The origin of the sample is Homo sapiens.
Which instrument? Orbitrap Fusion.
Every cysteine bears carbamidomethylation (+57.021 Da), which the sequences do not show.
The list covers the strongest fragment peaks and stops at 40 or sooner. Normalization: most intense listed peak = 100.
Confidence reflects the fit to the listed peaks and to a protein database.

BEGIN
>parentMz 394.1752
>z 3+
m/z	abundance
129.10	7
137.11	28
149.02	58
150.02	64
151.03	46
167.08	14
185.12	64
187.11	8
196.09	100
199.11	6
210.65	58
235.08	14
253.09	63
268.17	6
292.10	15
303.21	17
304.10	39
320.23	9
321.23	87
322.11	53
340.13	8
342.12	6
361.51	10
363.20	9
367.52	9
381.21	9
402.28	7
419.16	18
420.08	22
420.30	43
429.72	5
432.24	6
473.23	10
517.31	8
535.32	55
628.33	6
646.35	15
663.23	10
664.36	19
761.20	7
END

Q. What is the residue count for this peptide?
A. It contains 9 residues.

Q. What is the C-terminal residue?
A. It is arginine (R).

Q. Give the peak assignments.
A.
ion	m/z
y1 +R[Label:13C(6)15N(4)]	185.12
y2 +K[Label:13C(6)15N(2)]	321.23
y3 +V	420.30
y3++	210.65
y4 +D	535.32
y4++	268.17
y5 +E	664.36
y6++ +P	381.21
b2 +HD	253.09
b3 +S[Phospho]	420.08
b6 +PED	761.20
y4-H2O	517.31
y5-H2O	646.35
y8-H3PO4++	473.23
b2-H2O	235.08
b3-H3PO4	322.11
b4-H3PO4	419.16
b6-H3PO4	663.23
precursor-H3PO4+++	361.51
PED internal	342.12

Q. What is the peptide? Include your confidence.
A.
1. HDS[Phospho]PEDVK[Label:13C(6)15N(2)]R[Label:13C(6)15N(4)] [99%]